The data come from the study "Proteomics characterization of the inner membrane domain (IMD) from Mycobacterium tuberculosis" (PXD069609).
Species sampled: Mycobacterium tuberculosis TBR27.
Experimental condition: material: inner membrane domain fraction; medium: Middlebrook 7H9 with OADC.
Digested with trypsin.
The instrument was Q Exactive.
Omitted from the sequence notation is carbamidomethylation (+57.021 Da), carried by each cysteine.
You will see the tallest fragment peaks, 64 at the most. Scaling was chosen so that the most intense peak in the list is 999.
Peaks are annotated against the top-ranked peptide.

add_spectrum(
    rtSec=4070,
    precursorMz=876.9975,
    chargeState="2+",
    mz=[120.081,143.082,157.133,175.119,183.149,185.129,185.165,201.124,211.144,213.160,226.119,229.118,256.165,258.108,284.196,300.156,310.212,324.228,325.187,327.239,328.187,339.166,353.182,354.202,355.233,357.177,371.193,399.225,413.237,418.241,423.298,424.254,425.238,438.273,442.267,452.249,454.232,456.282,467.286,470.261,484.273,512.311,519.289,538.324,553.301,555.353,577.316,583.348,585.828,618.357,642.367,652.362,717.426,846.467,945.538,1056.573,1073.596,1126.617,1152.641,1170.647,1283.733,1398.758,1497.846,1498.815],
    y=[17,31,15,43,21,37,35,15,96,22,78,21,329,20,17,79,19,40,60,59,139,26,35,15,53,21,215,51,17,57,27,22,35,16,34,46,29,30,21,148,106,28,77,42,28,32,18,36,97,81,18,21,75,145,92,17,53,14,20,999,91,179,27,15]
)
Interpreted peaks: 175.119 [y1], 418.241 [y4], 519.289 [y5], 618.357 [y6], 717.426 [y7], 846.467 [y8], 945.538 [y9], 1073.596 [y10], 1170.647 [y11], 585.828 [y11^2], 1283.733 [y12], 642.367 [y12^2], 1398.758 [y13], 143.082 [b2], 256.165 [b3], 355.233 [b4], 470.261 [b5], 583.348 [b6], 1056.573 [y10-NH3], 1152.641 [y11-H2O], 577.316 [y11-NH3^2], 452.249 [b5-H2O], 327.239 [a4], 442.267 [a5], 555.353 [a6], 157.133 [internal AL-CO], 183.149 [internal LP-CO], 185.129 [internal AL], 185.165 [internal LV-CO], 201.124 [internal VT], 211.144 [internal LP], 213.160 [internal LV], 226.119 [internal PQ], 229.118 [internal DL], 284.196 [internal ALV], 325.187 [internal PQV], 328.187 [internal LVD], 339.166 [internal QVE-H2O], 357.177 [internal QVE], 399.225 [internal ALVD], 425.238 [internal VDLP], 438.273 [internal LPQV], 454.232 [internal DLPQ], 553.301 [internal PQVEV], 652.362 [internal PQVEVV]
Best candidate: AALVDLPQVEVVTGSVR - 99%
Formula: C77H133N21O25 | Monoisotopic mass: 1751.9781 Da | Error: +1.3 ppm | Matched intensity: 82% | Bond coverage: 13 of 16 | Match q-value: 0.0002 | Neutral mass: 1751.980 Da | Residues the ladder does not order: G14-V16